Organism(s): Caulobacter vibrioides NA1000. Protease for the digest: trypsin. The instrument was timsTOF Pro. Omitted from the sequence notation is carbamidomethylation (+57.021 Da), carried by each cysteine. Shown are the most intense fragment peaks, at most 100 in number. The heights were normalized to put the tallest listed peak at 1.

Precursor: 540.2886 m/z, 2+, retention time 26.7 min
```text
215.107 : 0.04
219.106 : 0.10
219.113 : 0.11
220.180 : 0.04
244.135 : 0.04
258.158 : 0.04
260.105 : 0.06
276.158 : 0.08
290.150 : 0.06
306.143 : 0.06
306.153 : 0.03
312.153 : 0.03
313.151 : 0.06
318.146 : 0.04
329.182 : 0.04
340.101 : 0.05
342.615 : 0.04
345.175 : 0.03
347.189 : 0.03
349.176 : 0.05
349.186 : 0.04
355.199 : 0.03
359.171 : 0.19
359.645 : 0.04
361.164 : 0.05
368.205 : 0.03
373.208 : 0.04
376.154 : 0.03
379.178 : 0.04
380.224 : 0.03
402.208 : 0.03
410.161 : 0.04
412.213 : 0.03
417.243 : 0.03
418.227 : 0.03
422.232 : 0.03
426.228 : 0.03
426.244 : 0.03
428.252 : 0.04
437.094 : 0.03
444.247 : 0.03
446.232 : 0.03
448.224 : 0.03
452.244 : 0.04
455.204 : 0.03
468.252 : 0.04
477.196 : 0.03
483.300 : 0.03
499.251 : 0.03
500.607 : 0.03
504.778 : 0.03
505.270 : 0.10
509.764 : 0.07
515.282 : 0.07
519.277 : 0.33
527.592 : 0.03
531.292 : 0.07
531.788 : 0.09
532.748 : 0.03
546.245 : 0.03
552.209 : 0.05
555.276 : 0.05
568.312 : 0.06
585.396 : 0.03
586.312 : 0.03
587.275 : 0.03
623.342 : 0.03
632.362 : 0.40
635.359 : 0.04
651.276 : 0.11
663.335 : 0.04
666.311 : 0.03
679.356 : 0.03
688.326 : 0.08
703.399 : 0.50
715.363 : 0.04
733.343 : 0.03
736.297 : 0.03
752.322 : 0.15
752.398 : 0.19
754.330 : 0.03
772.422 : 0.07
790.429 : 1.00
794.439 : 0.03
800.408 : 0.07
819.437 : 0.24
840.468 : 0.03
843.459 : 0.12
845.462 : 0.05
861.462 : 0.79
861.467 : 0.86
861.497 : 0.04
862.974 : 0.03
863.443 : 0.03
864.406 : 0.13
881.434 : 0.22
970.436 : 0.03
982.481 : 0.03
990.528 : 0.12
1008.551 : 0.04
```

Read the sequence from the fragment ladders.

For the precursor at m/z 540.2886 in charge state 2+, the neutral mass is 1078.563 Da.

y series, C-terminal end first, starting from the mass of water plus a proton (19.018):
y2 276.158: +257.140 = a gap that fits E + K, or R + T (order open)
y3 347.189: +71.031 = A
y4 418.227: +71.038 = A
y5 519.277: +101.050 = T
y6 632.362: +113.085 = L/I
y7 703.399: +71.037 = A
y8 790.429: +87.030 = S
y9 861.467: +71.038 = A
y10 1008.551: +147.084 = F
MH+ minus the last y ion: 71.02 = A

b ladder, starting at 1.007 for a proton, read from the N-terminus:
b2 219.113: +218.106 = a gap that fits A + F (order open)
b3 290.150: +71.037 = A
b5 448.224: +158.074 = a gap that fits A + S, or G + T (order open)

That gives AFASALTAA[257.140]; these steps do not settle the rest. Mass does not tell L from I, so L stands for either.

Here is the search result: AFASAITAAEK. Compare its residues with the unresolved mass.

Gap 257.140 -> EK (257.138)
Its calculated mass is 1078.566 Da, and the precursor gives 1078.563.

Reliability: confident
Ions assigned: 219.113 = b2, 276.158 = y2, 290.150 = b3, 306.143 = internal FAS, 329.182 = y3-H2O, 347.189 = y3, 359.171 = b4-H2O, 373.208 = internal SAIT, 418.227 = y4, 422.232 = y9-H2O^2, 448.224 = b5, 504.778 = y10^2, 519.277 = y5, 531.292 = precursor-H2O^2, 632.362 = y6, 703.399 = y7, 772.422 = y8-H2O, 790.429 = y8, 843.459 = y9-H2O, 861.467 = y9, 990.528 = y10-H2O, 1008.551 = y10
Likely also present: VTESFTIER (2+), giving 417.243 = y3, 752.398 = y6, 881.434 = y7, 982.481 = y8